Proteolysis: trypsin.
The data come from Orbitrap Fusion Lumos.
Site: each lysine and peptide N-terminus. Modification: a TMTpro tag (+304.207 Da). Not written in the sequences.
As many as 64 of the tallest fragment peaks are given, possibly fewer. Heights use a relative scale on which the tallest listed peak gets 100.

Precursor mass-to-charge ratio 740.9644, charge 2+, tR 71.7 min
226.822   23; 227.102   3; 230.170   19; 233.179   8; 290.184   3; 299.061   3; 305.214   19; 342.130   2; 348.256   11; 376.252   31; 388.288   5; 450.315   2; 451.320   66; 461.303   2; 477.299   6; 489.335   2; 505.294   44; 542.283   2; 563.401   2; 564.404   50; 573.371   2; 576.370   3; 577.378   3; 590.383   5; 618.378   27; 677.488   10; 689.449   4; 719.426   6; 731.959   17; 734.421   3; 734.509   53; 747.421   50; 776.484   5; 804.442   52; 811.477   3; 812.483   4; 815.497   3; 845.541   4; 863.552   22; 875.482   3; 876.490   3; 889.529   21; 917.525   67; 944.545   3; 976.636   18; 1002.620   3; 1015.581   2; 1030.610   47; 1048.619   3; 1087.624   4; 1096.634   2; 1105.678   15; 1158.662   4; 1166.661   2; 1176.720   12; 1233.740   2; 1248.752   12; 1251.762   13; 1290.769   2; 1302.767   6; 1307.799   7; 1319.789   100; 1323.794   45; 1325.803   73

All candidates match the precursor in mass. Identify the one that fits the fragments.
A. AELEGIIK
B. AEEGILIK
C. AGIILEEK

A: AELEGIIK. Count of matched b and y ions: 14 for A, 10 for B and 4 for C.

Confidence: secure
Peak labels: cleaved tag 305.214, a1 348.256, b1 376.252, y1 451.320, a2 477.299, b2 505.294, y2 564.404, a3 590.383, b3 618.378, y3 677.488, a4 719.426, precursor-H2O++ 731.959, y4 734.509, b4 747.421, b5 804.442, y5-H2O 845.541, y5 863.552, a6 889.529, b6 917.525, y6 976.636, a7 1002.620, b7 1030.610, y7 1105.678
Likely also present: IASLSPEDQVVVM(ox)QNLR, 3+, precursor 740.40. Ions: b2 489.335, b3 576.370, b4 689.449, b5 776.484, y7 875.482